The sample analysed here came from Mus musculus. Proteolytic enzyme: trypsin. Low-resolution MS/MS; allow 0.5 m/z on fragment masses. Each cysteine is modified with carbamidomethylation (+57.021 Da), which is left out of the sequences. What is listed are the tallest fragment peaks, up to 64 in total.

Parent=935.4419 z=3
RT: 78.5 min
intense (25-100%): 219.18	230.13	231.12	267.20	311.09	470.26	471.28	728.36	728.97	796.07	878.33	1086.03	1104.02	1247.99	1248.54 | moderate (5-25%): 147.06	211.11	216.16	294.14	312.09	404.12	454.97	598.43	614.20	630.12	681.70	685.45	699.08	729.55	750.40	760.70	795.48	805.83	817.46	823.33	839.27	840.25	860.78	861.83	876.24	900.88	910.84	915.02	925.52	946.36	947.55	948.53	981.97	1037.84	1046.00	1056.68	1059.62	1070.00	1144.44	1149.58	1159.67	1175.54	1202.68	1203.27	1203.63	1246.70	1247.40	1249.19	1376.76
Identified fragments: y1+ at 147.06 | b2+ at 311.09 | y4+ at 470.26 | y5+ at 598.43 | y13++ at 796.07 | y16++ at 946.36 | y17++ at 981.97 | y18++ at 1046.00 | b18++ at 1104.02 | y21++ at 1247.99
Possible identities:
1. YM(ox)CENQATISSKLQTCCDKPLLK: high, 90%
Mods: oxidation on M2
Precursor mass error: +0.9 ppm
Explained intensity: 19%
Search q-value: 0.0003
Protein: Albumin (Alb, P07724)
Taxon: Mus musculus